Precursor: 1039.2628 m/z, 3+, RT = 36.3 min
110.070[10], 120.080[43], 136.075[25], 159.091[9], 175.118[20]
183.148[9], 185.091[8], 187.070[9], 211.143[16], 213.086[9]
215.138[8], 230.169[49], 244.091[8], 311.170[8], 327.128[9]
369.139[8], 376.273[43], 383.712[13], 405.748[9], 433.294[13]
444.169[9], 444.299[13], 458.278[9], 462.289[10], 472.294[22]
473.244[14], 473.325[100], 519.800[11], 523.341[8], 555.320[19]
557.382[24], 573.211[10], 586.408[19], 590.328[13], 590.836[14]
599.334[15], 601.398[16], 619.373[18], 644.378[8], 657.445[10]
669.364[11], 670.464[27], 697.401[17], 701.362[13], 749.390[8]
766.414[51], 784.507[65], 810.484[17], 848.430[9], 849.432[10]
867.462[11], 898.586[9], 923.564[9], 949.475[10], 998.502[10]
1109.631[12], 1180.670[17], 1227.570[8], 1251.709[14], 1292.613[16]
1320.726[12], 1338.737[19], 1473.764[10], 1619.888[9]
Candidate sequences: {"[TMT6plex]-EIPQLLDAAASPLIAEQEVLQALPK[TMT6plex]": "99%"}
Modifications: a TMT 6/10/11-plex tag on the N-terminus and a TMT 6/10/11-plex tag on K25; Chemical formula: C136[13C]8H241N31[15N]2O42; Calculated mass: 3114.7946 Da; Error: -9.0 ppm; Explained intensity: 37%; Bonds covered: 13 of 24; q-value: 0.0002
Peaks accounted for: 473.325 y2+ | 230.169 whole tag | 376.273 y1+ | 472.294 b2+ | 1338.737 b11+ | 586.408 y3+ | 619.373 y9-NH3++ | 697.401 b4+ | 810.484 b5+ | 1180.670 b9+ | 1251.709 b10+ | 444.299 a2+ | 1109.631 b8+ | 1320.726 b11-H2O+ | 657.445 y4+ | 923.564 b6+ | 898.586 y6+

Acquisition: Protease for the digest: trypsin. The technique used to fragment the peptides was HCD.